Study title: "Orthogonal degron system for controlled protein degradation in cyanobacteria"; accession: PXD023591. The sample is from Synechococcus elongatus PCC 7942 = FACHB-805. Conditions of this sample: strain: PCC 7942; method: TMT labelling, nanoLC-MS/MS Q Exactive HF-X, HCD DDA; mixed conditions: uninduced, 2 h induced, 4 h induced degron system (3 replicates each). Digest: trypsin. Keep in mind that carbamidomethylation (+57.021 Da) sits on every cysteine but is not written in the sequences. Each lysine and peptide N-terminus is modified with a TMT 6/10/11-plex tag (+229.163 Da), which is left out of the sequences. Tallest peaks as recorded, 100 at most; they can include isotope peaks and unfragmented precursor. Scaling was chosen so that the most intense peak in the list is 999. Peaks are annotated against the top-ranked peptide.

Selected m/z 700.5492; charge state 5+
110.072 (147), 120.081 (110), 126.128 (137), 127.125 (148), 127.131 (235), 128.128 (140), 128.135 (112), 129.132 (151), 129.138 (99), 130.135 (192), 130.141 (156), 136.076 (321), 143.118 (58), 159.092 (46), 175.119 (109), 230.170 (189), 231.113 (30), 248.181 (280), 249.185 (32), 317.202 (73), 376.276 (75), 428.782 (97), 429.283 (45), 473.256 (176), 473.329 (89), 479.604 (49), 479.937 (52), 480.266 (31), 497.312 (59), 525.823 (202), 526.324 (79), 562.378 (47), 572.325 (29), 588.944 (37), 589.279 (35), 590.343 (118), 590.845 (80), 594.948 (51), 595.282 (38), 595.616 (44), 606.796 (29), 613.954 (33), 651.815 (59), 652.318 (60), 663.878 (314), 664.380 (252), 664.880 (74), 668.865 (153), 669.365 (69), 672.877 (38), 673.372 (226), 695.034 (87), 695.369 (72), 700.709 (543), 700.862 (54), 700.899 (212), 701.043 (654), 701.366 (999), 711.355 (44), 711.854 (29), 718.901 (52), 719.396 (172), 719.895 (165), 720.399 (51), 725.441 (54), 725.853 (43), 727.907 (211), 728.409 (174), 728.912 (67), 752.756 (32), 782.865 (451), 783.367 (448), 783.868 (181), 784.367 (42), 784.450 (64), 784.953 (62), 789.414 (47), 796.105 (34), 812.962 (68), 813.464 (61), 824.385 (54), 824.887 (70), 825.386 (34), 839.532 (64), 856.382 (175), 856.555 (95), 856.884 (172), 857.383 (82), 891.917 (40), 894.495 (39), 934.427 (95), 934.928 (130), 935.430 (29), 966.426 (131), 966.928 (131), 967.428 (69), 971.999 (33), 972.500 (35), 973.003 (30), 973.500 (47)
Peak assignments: 782.865 is b11^2; 783.367 is b11^2 13C; 136.076 is imm Y; 663.878 is y9^2; 664.380 is y9^2 13C; 127.131 is tag reporter; 727.907 is y10^2; 525.823 is y7^2; 130.135 is tag reporter; 230.170 is intact tag; 783.868 is b11^2 13C2; 473.256 is b3; 856.382 is b12^2; 728.409 is y10^2 13C; 719.396 is y10-17^2; 856.884 is b12^2 13C; 719.895 is y10-17^2 13C; 130.141 is tag reporter; 129.132 is tag reporter; 127.125 is tag reporter; 110.072 is imm H; 128.128 is tag reporter; 126.128 is tag reporter; 966.928 is b14^2 13C; 966.426 is b14^2; 590.343 is y8^2; 128.135 is tag reporter; 120.081 is imm F; 175.119 is y1; 129.138 is tag reporter; 428.782 is y5^2; 856.555 is y5; 857.383 is b12^2 13C2; 590.845 is y8^2 13C; 526.324 is y7^2 13C; 664.880 is y9^2 13C2; 967.428 is b14^2 13C2; 812.962 is y12^2; 728.912 is y10^2 13C2; 839.532 is y5-17; 784.450 is y11^2; 784.953 is y11^2 13C; 813.464 is y12^2 13C; 652.318 is b9^2 13C; 651.815 is b9^2; 497.312 is y6^2; 718.901 is y10-18^2; 720.399 is y10-17^2 13C2; 159.092 is imm W; 429.283 is y5^2 13C; 784.367 is b11^2 13C3; 894.495 is y13^2
Top hit: GADWQERETFDM[Oxidation]YGIQFEGHPNLKR (very high)
PTMs: oxidation on M12
Formula: C150[13C]8H234N40[15N]2O46S
Share of listed intensity explained: 58%
Cleavages seen: 13 of 24
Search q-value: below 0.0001